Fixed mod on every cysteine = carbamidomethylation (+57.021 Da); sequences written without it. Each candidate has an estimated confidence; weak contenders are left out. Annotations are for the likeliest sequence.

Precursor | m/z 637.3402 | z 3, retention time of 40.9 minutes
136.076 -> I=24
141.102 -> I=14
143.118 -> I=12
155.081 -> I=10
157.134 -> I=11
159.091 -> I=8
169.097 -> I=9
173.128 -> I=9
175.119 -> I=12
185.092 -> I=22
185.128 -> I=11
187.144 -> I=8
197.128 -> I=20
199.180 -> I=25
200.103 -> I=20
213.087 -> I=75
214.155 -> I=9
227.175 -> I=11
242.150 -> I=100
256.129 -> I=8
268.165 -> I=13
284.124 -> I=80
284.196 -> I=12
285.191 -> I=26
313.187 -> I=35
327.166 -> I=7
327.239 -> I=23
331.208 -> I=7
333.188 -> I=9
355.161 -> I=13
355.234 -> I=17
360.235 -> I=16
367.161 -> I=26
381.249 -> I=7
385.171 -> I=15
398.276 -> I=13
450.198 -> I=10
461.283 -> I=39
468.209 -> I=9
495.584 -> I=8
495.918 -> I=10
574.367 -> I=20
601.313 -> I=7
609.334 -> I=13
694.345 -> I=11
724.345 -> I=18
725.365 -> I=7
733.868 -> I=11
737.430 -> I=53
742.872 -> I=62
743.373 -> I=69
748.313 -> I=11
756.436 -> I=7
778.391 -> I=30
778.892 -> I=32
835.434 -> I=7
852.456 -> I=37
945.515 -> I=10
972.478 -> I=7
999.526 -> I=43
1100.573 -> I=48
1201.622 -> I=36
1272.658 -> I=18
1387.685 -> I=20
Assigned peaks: 136.076 is Y immonium; 141.102 is int AP-CO; 157.134 is int IA-CO; 169.097 is int AP; 185.092 is int PD-CO; 185.128 is int IA; 199.180 is int LI-CO; 213.087 is int PD; 214.155 is a(3); 227.175 is int LI; 242.150 is b(3); 284.124 is int APD; 284.196 is int GLI; 327.239 is a(4); 355.161 is int APDA; 355.234 is b(4); 360.235 is y(3); 385.171 is int PDAT; 461.283 is y(4); 574.367 is y(5); 601.313 is y(10)²⁺; 694.345 is y(12)²⁺; 733.868 is y(13)-H2O²⁺; 737.430 is y(6); 742.872 is y(13)²⁺; 743.373 is y(13)²⁺ M+1; 778.391 is y(14)²⁺; 778.892 is y(14)²⁺ M+1; 835.434 is y(7)-NH3; 852.456 is y(7); 999.526 is y(8); 1100.573 is y(9); 1201.622 is y(10); 1272.658 is y(11); 1387.685 is y(12)
Possible sequences:
1) AGLIAPDATTFDYITGRK, 99%
PTMs: none | Elemental formula: C86H136N22O27 | Calculated monoisotopic mass: 1908.9945 Da | Share of listed intensity explained: 74% | Protein match: 3-isopropylmalate dehydratase large subunit (leuC, B6ELJ8) | Protein's organism: Aliivibrio salmonicida | Observed mass: 1908.999 Da

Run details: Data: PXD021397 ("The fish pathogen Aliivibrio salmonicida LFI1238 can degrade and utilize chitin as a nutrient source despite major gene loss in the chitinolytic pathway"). The sample is from Aliivibrio salmonicida LFI1238. Recorded for this sample: strain: LFI1238; medium: minimal medium with 1% beta-chitin as sole carbon source; time: mid-exponential phase. Protein cleavage by trypsin. Tandem mass spectra were obtained on Q Exactive by means of HCD fragmentation.